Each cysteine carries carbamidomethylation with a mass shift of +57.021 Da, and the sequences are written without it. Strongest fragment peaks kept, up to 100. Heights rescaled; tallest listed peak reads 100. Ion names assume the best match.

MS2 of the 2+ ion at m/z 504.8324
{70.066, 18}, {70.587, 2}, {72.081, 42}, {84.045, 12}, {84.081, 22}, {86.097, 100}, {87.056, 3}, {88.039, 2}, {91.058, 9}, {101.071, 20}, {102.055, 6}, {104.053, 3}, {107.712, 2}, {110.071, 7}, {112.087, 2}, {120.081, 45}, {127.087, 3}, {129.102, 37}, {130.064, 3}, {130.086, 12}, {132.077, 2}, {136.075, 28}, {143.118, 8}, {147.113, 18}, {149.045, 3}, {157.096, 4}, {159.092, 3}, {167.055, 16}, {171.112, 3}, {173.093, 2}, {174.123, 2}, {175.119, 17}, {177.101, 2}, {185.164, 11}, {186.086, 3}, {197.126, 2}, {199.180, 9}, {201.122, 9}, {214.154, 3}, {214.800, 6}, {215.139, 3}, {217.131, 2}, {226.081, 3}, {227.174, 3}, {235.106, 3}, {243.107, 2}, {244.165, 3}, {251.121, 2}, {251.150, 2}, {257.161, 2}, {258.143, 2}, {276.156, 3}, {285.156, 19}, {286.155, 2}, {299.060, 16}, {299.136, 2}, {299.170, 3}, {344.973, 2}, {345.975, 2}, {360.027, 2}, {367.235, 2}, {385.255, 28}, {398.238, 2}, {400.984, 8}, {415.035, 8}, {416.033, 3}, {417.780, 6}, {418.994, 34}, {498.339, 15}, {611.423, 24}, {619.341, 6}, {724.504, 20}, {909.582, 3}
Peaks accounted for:
mz,ion
70.07,Imm-P
72.08,Imm-V
84.05,Imm-Q-NH3
86.10,Imm-L/I
101.07,Imm-Q
112.09,Imm-R-NH3
129.10,a2
157.10,b2
175.12,y1
186.09,int(GQ)
199.18,int(LL-CO)
227.17,int(LL)
257.16,a3
285.16,b3
299.17,int(GQL)
385.26,y3
398.24,b4
498.34,y4
611.42,y5
724.50,y6
909.58,y8
First choice: VGQLLIPIR [0.99]
PTMs: none | Formula: C47H85N13O11 | Intensity explained: 52% | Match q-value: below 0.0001 | Stretches of unproven order: P7-I8

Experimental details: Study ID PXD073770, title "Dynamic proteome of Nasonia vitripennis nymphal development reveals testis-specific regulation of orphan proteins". Taxon: Nasonia vitripennis. enzyme=trypsin. Instrument: Q Exactive HF.